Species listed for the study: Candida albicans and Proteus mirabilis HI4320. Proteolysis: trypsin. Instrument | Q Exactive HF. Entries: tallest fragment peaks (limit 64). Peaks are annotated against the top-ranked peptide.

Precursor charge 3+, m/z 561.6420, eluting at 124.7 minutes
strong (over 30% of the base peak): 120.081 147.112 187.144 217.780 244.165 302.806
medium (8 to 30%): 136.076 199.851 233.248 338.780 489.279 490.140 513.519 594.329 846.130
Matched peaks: 120.081: immonium F, 147.112: y1, 187.144: a2, 244.165: y2, 594.329: b5
Best candidate: TLLHELTNEGLAFPK
How sure: toss-up
Other candidates: none close
Measured neutral mass: 1681.904 Da